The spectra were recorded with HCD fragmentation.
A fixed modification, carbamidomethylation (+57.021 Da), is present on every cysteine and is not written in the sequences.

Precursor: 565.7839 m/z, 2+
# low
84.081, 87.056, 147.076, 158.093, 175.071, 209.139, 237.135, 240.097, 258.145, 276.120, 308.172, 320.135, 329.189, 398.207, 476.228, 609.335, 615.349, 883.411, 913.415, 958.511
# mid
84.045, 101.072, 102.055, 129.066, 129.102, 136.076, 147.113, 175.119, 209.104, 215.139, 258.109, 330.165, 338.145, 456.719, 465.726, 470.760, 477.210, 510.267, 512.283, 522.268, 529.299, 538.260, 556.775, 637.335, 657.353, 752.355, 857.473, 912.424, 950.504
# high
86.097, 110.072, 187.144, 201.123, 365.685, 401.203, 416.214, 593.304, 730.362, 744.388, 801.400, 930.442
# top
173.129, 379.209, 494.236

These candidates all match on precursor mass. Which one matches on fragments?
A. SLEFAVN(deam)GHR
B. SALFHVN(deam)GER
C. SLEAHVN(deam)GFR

It's C: SLEAHVN(deam)GFR.

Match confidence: 99%
Peak annotations:
84.05,Imm-E-H2O
86.10,Imm-L/I
102.06,Imm-E
110.07,Imm-H
158.09,y1-NH3
173.13,a2
175.12,y1
201.12,b2
209.10,AH internal
209.14,HV-CO internal
237.14,HV internal
308.17,AHV internal
320.14,EAH-H2O internal
330.17,b3
338.15,EAH internal
365.69,y6^2+
379.21,y3
401.20,b4
456.72,y8-H2O^2+
465.73,y8^2+
476.23,y4-H2O
477.21,y4-NH3
494.24,y4
510.27,a5
522.27,y9^2+
538.26,b5
556.78,parent-H2O^2+
593.30,y5
609.34,a6
637.34,b6
730.36,y6
752.36,b7
801.40,y7
912.42,y8-H2O
913.42,y8-NH3
930.44,y8